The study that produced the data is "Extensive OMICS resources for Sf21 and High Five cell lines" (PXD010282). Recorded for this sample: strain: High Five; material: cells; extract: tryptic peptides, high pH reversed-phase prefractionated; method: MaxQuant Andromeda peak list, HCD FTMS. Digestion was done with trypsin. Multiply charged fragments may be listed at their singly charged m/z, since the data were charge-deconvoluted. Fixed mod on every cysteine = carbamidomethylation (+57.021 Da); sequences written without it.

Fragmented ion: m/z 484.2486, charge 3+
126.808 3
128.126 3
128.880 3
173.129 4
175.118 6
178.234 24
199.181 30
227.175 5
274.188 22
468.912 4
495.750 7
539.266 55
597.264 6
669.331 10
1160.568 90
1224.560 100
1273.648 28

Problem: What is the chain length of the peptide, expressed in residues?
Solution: Number of residues: 13.

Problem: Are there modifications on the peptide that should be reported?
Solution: Yes, it carries oxidation on M3.

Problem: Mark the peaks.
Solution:
175.118,y1 +R
274.188,y2 +V
495.750,y9++
539.266,y10++ +S
1224.560,y11 +M(+15.99)
669.331,y12++ +L
227.175,b2 +LL
1160.568,y11-CH4SO
1273.648,y12-CH4SO
199.181,a2

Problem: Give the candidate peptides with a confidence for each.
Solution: LLM(+15.99)STASDRGEVR (near certain)

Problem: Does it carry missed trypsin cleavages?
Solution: The count is 1, after R9.

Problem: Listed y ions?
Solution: y1, y2, y9, y10, y11 and y12.

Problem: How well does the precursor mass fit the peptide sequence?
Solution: Error -0.4 ppm vs. calculated m/z 484.2488.